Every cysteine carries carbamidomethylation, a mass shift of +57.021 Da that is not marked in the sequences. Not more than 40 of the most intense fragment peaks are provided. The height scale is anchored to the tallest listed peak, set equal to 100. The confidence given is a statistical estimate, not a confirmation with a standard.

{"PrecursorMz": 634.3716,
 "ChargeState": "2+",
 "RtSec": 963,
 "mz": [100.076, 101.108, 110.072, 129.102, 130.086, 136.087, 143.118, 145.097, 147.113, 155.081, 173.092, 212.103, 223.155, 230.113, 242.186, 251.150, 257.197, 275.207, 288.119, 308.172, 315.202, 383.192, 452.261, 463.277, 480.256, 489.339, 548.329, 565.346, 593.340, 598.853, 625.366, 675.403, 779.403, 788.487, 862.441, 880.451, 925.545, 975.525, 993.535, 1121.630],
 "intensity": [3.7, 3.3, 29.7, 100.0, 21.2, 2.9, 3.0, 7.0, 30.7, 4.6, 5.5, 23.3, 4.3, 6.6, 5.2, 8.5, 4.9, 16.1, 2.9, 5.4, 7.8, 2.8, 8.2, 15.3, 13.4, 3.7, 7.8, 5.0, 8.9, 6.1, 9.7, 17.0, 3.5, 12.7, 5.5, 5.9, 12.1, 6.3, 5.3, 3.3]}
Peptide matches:
1) ATGLHLGETLKK, 99%
Formula: C56H98N16O17
Calculated monoisotopic mass: 1266.7296 Da
Precursor error: -0.7 ppm
Source protein: Succinate dehydrogenase flavoprotein subunit (sdhA, B6EHV2)
Residues: 415-426
Organism: Aliivibrio salmonicida
Assigned peaks:
y1-H2O: 129.102
y1: 147.113
H immonium: 110.072
b3-H2O: 212.103
y1-NH3: 130.086
y6: 675.403
y2: 275.207
y8^2: 463.277
b5: 480.256
y7: 788.487
y8: 925.545
prec-H2O^2: 625.366
b6: 593.340
internal LH: 251.150
a5: 452.261
y10^2: 548.329
a2: 145.097
b3: 230.113
b10-H2O: 975.525
y11^2: 598.853
b9: 880.451
b9-H2O: 862.441
b2: 173.092
internal GLH: 308.172
b10: 993.535
internal LK: 242.186
a6: 565.346
y2-H2O: 257.197
b2-H2O: 155.081
internal LH-CO: 223.155
y4: 489.339
b8: 779.403
b11: 1121.630
K immonium: 101.108
internal GET: 288.119

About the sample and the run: The origin of the sample is Aliivibrio salmonicida LFI1238. Recorded for this sample: strain: LFI1238; medium: minimal medium with 1% beta-chitin as sole carbon source; time: mid-exponential phase. Digested with trypsin. Peptides were fragmented with HCD and the spectra were recorded on Q Exactive.